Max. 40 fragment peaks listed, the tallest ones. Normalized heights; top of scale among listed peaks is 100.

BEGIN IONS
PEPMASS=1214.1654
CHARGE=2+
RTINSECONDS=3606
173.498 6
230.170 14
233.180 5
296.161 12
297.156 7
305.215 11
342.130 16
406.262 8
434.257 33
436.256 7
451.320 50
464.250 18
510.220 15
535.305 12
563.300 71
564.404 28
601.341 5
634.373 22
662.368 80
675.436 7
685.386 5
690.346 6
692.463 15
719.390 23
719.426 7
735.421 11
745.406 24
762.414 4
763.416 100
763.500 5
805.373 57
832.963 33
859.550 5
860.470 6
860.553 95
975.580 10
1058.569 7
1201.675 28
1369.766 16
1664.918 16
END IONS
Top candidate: (+304.21)-EEVTPPTPAPEDPAQLK(+304.21)
Estimated confidence: near certain
Precursor mass error: -1.1 ppm
Matched intensity: 85%
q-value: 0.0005
Protein match: Protein LYRIC (Mtdh, Q9Z1W6)
Protein positions: 90-106
Precursor neutral mass: 2426.316 Da
Labelled peaks: 451.320 (y1) | 564.404 (y2) | 692.463 (y3) | 763.500 (y4) | 860.553 (y5) | 975.580 (y6) | 1201.675 (y8) | 601.341 (y8(2+)) | 1369.766 (y10) | 685.386 (y10(2+)) | 1664.918 (y13) | 832.963 (y13(2+)) | 434.257 (b1) | 563.300 (b2) | 662.368 (b3) | 763.416 (b4) | 860.470 (b5) | 1058.569 (b7) | 675.436 (y3-17) | 745.406 (b4-18) | 406.262 (a1) | 535.305 (a2) | 634.373 (a3) | 735.421 (a4) | 296.161 (int(TPP)) | 297.156 (int(PAQ)) | 342.130 (int(PED)) | 464.250 (int(PPTPA)) | 510.220 (int(PAPED)) | 305.215 (intact tag)

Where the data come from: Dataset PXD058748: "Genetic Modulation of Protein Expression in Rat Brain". The sample analysed here came from Rattus norvegicus. Sample conditions: material: whole brain. The enzyme used for digestion was trypsin. Mass spectrometer Orbitrap Fusion, fragmentation HCD.